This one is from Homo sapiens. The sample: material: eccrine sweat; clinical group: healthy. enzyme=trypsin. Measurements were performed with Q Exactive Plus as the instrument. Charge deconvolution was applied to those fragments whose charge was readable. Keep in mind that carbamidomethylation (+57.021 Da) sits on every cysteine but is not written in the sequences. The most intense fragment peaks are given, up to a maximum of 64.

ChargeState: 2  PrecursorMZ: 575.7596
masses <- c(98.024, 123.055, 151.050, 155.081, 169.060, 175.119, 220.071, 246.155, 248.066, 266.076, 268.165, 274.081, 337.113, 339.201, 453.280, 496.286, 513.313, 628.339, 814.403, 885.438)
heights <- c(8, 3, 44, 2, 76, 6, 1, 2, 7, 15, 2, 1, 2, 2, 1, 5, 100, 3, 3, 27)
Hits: {"ENAGEDPGLAR and a sodium ion in place of a proton (+21.982 Da), position not fixed by the fragments": "90%"}
From protein: Dermcidin (DCD, P81605); Position in protein: 43-53; Protein's organism: Homo sapiens
Interpreted peaks:
| m/z | ion |
|---|---|
| 155.081 | internal PG |
| 175.119 | y1 |
| 246.155 | y2 |
| 248.066 | b2-H2O |
| 266.076 | b2 |
| 268.165 | internal PGL |
| 337.113 | b3 |
| 339.201 | internal PGLA |
| 496.286 | y5-NH3 |
| 513.313 | y5 |
| 628.339 | y6 |
| 814.403 | y8 |
| 885.438 | y9 |